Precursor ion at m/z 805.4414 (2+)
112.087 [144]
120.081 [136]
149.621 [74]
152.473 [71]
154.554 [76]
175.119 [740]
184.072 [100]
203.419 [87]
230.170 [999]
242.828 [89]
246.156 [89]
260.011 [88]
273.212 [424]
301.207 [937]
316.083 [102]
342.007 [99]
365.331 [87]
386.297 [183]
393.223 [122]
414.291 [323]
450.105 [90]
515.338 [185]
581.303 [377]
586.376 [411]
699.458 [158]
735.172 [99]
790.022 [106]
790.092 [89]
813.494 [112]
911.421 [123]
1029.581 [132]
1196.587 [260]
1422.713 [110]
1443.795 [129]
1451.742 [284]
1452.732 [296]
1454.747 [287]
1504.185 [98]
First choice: (+229.16)-AITALNSESTFAR (confident, 99%)
Bond coverage: 10 of 12
Protein: Citrate synthase (CS, A0A5F9DU85)
Position in protein: 171-183
Measured neutral mass: 1608.868 Da
Assignments:
112.087 → imm R-NH3
120.081 → imm F
175.119 → y1
230.170 → whole tag
246.156 → y2
273.212 → a1
301.207 → b1
386.297 → a2
393.223 → y3
414.291 → b2
515.338 → b3
581.303 → y5
586.376 → b4
699.458 → b5
813.494 → b6
911.421 → y8
1029.581 → b8
1196.587 → y11

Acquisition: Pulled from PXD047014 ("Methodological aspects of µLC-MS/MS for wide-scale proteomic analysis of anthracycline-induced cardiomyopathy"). The origin of the sample is Oryctolagus cuniculus. Conditions of this sample: strain: New Zealand White; material: left ventricular myocardium; tmt channels: daunorubicin-treated and saline control, 3 animals each. Enzymatic digestion was performed using trypsin. Instrument: Q Exactive (fragmentation by HCD).